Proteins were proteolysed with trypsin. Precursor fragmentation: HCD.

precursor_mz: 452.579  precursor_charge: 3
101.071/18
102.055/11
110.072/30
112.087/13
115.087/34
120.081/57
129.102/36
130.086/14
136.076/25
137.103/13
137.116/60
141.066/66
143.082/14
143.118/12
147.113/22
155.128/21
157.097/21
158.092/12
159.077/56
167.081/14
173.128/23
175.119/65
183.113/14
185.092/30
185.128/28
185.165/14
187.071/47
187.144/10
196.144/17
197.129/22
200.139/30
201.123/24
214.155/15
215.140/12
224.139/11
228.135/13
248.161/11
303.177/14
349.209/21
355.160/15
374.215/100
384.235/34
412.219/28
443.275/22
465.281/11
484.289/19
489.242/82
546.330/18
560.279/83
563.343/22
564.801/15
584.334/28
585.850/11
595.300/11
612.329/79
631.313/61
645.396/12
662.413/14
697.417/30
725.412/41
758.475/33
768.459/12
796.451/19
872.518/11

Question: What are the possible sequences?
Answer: NLRPMLAADAQR
Chance of being right: 0.99

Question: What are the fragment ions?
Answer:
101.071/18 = imm Q
102.055/11 = unknown
110.072/30 = unknown
112.087/13 = imm R-NH3
115.087/34 = unknown
120.081/57 = unknown
129.102/36 = unknown
130.086/14 = unknown
136.076/25 = unknown
137.103/13 = unknown
137.116/60 = unknown
141.066/66 = unknown
143.082/14 = unknown
143.118/12 = unknown
147.113/22 = unknown
155.128/21 = unknown
157.097/21 = unknown
158.092/12 = y1-NH3
159.077/56 = unknown
167.081/14 = unknown
173.128/23 = unknown
175.119/65 = y1
183.113/14 = unknown
185.092/30 = unknown
185.128/28 = unknown
185.165/14 = unknown
187.071/47 = unknown
187.144/10 = unknown
196.144/17 = unknown
197.129/22 = unknown
200.139/30 = a2
201.123/24 = unknown
214.155/15 = unknown
215.140/12 = unknown
224.139/11 = unknown
228.135/13 = b2
248.161/11 = unknown
303.177/14 = y2
349.209/21 = unknown
355.160/15 = unknown
374.215/100 = y3
384.235/34 = b3
412.219/28 = unknown
443.275/22 = unknown
465.281/11 = unknown
484.289/19 = unknown
489.242/82 = y4
546.330/18 = unknown
560.279/83 = y5
563.343/22 = unknown
564.801/15 = y10^2
584.334/28 = a5
585.850/11 = unknown
595.300/11 = b5-NH3
612.329/79 = b5
631.313/61 = y6
645.396/12 = unknown
662.413/14 = unknown
697.417/30 = a6
725.412/41 = b6
758.475/33 = unknown
768.459/12 = a7
796.451/19 = b7
872.518/11 = unknown

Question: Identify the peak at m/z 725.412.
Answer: m/z: 725.412 | Ion: b6 | Description: the first 6 residues (NLRPML), charge 1+